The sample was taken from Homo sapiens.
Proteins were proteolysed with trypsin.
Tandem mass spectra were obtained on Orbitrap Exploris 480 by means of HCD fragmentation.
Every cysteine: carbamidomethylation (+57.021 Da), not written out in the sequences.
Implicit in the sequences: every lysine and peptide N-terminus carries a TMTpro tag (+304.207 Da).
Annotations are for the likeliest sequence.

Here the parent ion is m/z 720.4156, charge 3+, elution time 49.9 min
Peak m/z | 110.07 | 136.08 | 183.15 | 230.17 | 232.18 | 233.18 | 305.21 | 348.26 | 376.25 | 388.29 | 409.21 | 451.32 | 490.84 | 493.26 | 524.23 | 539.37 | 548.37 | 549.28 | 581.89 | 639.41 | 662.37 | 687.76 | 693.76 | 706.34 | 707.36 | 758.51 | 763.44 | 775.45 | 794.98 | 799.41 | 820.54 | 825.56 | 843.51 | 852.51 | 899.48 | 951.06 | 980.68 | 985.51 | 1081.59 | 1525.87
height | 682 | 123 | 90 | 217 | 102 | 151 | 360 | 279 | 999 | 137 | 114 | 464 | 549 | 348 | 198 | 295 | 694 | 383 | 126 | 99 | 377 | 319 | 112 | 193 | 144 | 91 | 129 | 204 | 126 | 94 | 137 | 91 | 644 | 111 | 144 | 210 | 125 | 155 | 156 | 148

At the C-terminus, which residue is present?
K, lysine.

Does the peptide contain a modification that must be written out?
Yes, it bears phosphorylation on S8.

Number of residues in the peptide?
Residue count: 11.

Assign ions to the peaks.
whole tag at 305.21 | a1 at 348.26 | b1 at 376.25 | internal PPVD at 409.21 | y1 at 451.32 | y3^2 at 490.84 | internal PPVDD at 524.23 | y5-H3PO4^2 at 581.89 | y6-H3PO4^2 at 639.41 | precursor-H3PO4^3 at 687.76 | y9-H3PO4^2 at 794.98 | y10-H3PO4^2 at 843.51 | b6 at 899.48 | y3 at 980.68 | b8-H3PO4 at 1081.59

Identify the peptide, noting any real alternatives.
APPVDDLS(+79.97)PKK - 0.99

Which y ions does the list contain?
y1 and y3.

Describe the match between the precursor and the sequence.
+1.3 ppm, based on a calculated m/z of 720.4146.

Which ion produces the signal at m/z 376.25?
m/z: 376.25 | Ion: b1 | Description: the first residue (A), charge 1+

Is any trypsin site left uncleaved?
After K10; 1 in total.